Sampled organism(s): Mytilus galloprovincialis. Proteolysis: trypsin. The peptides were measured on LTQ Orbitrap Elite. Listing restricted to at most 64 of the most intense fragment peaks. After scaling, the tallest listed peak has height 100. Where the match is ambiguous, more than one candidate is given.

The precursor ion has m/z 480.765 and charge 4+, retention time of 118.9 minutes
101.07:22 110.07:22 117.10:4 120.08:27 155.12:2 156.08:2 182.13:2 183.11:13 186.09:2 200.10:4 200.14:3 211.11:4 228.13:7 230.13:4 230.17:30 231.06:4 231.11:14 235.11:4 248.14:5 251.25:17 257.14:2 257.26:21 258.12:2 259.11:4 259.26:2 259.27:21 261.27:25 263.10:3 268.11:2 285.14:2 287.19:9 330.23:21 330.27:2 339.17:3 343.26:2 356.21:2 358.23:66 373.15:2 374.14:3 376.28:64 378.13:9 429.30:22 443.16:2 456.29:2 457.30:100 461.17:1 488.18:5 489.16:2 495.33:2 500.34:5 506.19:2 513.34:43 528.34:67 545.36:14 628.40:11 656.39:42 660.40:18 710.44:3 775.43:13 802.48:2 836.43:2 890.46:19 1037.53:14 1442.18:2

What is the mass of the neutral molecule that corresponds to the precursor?
1919.031 Da. Working: subtract the proton mass 1.00728 from the m/z, then multiply by 4.

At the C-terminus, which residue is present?
Lysine [K].

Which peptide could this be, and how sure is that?
[+229.1629]-GAVAQVQFDDFHK[+229.1629]
Confidence: almost certain

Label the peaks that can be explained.
101.07: Q immonium
110.07: H immonium
120.08: F immonium
200.10: internal AQ
200.14: internal QV-CO
228.13: internal QV
230.17: whole tag
231.06: internal DD
235.11: internal FD-CO
257.14: internal FH-CO
263.10: internal FD
285.14: internal FH
287.19: b_1+
330.23: a_2+
358.23: b_2+
376.28: y_1+
378.13: internal FDD
429.30: a_3+
457.30: b_3+
495.33: y_2-H2O+
500.34: a_4+
506.19: internal QFDD
513.34: y_2+
528.34: b_4+
628.40: a_5+
656.39: b_5+
660.40: y_3+
775.43: y_4+
890.46: y_5+
1037.53: y_6+

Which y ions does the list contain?
y1, y2, y3, y4, y5 and y6.